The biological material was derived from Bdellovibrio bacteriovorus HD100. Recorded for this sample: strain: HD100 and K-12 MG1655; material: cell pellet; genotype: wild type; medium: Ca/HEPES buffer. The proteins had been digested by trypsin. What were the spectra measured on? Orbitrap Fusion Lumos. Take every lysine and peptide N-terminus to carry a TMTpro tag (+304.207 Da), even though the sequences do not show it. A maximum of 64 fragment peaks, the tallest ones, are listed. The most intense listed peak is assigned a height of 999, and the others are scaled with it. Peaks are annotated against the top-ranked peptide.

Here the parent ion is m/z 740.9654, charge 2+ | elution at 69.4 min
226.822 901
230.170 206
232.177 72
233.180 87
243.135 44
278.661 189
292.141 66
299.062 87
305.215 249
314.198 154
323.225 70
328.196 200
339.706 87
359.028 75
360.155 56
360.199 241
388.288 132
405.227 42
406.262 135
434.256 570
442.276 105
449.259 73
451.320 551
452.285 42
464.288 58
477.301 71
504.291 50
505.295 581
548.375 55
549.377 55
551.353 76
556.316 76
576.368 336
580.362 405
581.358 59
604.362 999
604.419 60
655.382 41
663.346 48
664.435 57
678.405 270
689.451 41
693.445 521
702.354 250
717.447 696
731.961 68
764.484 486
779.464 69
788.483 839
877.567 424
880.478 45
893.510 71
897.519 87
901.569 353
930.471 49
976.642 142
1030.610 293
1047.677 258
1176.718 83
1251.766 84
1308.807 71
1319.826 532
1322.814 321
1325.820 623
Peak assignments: {"b3": 604.362, "b5": 788.483, "b4": 717.447, "b2": 505.295, "b1": 434.256, "y1": 451.320, "y3": 693.445, "y4": 764.484, "y5": 877.567, "y2": 580.362, "b6": 901.569, "a3": 576.368, "b7": 1030.610, "y7": 1047.677, "whole tag": 305.215, "y6": 976.642, "a1": 406.262, "a2": 477.301, "prec-H2O^2": 731.961, "LE internal": 243.135, "a4": 689.451}
Candidates, best first:
1. EAVLALEK	0.99
Elemental formula: C55[13C]14H119N11[15N]4O19 | Monoisotopic mass: 1479.9158 Da | Precursor mass error: +0.3 ppm | Explained intensity: 57% | Bonds covered: 7 of 7 | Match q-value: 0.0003 | Protein's organism: Bdellovibrio bacteriovorus | Order not fixed by the main ion series: none
Probable co-eluting peptide: FVIDNIDNAR (2+, m/z 740.91): y3 360.199, b2 551.353, b3 664.435, y6 702.354, b4 779.464, b5 893.510